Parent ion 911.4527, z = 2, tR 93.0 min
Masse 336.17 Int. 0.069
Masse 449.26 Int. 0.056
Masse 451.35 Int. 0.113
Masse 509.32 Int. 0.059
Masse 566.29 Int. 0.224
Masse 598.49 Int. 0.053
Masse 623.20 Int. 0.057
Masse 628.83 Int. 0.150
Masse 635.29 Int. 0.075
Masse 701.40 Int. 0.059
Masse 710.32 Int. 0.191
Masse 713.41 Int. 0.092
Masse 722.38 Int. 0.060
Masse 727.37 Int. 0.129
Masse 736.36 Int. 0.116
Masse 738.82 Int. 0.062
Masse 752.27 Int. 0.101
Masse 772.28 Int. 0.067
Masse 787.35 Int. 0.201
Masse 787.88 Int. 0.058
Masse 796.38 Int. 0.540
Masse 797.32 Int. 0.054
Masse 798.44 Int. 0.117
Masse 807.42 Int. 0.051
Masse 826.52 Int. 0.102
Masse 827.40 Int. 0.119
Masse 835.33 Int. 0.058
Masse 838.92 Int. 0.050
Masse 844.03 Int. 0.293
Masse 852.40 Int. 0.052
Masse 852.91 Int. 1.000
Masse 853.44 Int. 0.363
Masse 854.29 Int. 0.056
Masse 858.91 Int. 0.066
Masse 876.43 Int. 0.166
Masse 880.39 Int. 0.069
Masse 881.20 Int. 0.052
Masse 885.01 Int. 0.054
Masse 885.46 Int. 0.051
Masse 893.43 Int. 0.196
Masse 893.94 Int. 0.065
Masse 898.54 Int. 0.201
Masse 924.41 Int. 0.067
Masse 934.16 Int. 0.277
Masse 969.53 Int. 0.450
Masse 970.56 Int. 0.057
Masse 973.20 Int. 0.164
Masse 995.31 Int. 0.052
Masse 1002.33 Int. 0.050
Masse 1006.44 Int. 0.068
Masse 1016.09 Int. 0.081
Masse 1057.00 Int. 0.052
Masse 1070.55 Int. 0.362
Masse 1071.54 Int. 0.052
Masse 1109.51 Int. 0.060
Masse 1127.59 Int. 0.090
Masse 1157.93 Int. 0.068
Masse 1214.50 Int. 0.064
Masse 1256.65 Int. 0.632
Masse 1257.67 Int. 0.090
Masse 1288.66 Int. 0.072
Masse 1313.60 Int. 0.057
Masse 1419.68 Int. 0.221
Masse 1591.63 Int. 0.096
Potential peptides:
- [TMTpro]-GFGFNAATGEYGDLV (confidence 99%)
Molecular formula: C77[13C]7H121N17[15N]2O26 | Calculated mass: 1820.8906 Da | Mass error: +0.2 ppm | Matched intensity: 38% | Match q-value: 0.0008 | Protein: Chaperonin GroEL (groEL, A0A291QDT9) | Protein positions: 475-489 | Taxon: Streptomyces formicae | Observed mass: 1820.891 Da | Specificity: one end was not made by the enzyme | Stretches of unproven order: G1-F2, G3-F4, E10-Y11, G12-D13, L14-V15
Fragment annotation:
752.27: y7+
853.44: y8+
924.41: y9+
1313.60: y13+
509.32: b2+
713.41: b4+
827.40: b5+
898.54: b6+
969.53: b7+
1070.55: b8+
1127.59: b9+
1419.68: b11+
1591.63: b13+
835.33: y8-H2O+
880.39: b6-H2O+
566.29: y5+ or b3+
1256.65: y12+ or b10+
854.29: y8+ isotope
970.56: b7+ isotope
1071.54: b8+ isotope

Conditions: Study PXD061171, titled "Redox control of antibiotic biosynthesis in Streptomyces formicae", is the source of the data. Sample source (organism): Streptomyces formicae. Recorded for this sample: material: whole-cell biomass; medium: SFM agar; time: 5 days growth. The sample was digested using trypsin. Note that the data were acquired on Orbitrap Eclipse with CID fragmentation. The fragment scans are low resolution (about ±0.5 m/z).